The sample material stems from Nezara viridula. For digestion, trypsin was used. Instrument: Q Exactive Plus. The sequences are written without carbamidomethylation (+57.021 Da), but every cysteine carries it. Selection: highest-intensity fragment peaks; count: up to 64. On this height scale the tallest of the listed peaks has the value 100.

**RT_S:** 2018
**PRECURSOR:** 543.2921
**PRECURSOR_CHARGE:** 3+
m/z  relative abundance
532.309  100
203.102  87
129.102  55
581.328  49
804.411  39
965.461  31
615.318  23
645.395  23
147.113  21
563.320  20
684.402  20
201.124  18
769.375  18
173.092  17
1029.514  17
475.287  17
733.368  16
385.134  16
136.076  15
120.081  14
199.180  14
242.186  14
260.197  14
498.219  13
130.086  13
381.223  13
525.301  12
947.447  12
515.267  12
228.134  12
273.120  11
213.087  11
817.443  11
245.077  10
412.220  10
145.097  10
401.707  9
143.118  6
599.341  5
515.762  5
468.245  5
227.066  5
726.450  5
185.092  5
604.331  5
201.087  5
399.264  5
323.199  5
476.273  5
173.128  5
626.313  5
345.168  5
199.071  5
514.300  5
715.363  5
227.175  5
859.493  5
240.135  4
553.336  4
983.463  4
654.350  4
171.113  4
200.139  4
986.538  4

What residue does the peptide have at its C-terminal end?
Lysine, K.

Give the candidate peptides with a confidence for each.
- EDLKLPDGDLGSQLK (prob. 99%)

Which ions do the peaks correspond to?
129.102 [y1-H2O]; 130.086 [y1-NH3]; 147.113 [y1]; 227.066 [b2-H2O]; 245.077 [b2]; 260.197 [y2]; 273.120 [int. GSQ]; 323.199 [y6^2+]; 385.134 [int. PDGD]; 468.245 [b4-H2O]; 475.287 [y4]; 498.219 [int. PDGDL]; 514.300 [y5-H2O]; 515.267 [y10^2+]; 532.309 [y5]; 581.328 [b5-H2O]; 599.341 [b5]; 645.395 [y6]; 817.443 [y8]; 965.461 [b9-H2O]; 983.463 [b9]; 1029.514 [y10]
Another precursor seems to contribute: LKNILSGVAEQSLEK, charge 3, m/z 543.65; its peaks: 242.186 [b2]; 476.273 [y4]; 604.331 [y5]; 726.450 [b7]; 733.368 [y6]; 804.411 [y7]